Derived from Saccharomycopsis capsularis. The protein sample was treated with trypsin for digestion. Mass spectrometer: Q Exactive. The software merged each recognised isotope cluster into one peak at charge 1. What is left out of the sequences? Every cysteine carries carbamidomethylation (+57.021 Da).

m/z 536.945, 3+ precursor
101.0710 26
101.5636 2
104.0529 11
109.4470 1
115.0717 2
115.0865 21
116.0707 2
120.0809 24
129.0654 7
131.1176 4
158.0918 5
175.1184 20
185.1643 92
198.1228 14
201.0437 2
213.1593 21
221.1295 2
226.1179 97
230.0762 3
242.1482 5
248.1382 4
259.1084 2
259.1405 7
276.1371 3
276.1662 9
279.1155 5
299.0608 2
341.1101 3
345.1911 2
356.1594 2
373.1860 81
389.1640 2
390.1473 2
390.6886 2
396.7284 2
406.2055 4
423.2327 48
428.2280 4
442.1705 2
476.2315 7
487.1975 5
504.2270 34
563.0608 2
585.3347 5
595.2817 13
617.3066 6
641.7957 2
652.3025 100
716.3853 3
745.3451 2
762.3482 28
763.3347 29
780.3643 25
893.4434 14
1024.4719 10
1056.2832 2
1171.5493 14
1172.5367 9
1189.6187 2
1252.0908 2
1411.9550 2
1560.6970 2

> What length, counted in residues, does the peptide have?
A total of 14 residues.

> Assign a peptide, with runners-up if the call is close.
{"VIPQFMLQGGDFTR": 0.99}

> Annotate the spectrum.
m/z 652.3025: y6
m/z 226.1179: internal PQ
m/z 185.1643: a2
m/z 373.1860: internal PQF
m/z 423.2327: y3
m/z 504.2270: y9-17^2
m/z 763.3347: y7-17
m/z 762.3482: y7-18
m/z 101.0710: immonium Q
m/z 780.3643: y7
m/z 120.0809: immonium F
m/z 213.1593: b2
m/z 175.1184: y1
m/z 1171.5493: y10
m/z 893.4434: y8
m/z 198.1228: internal PQ-28
m/z 595.2817: y5
m/z 104.0529: immonium M
m/z 1024.4719: y9
m/z 276.1662: y2
m/z 259.1405: y2-17
m/z 617.3066: internal PQFML
m/z 242.1482: internal LQ
m/z 585.3347: b5
m/z 279.1155: internal FM
m/z 158.0918: y1-17
m/z 406.2055: y3-17
m/z 716.3853: b6
m/z 230.0762: internal GGD
m/z 641.7957: y11-17^2
m/z 390.6886: y7^2

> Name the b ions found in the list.
b2, b5 and b6.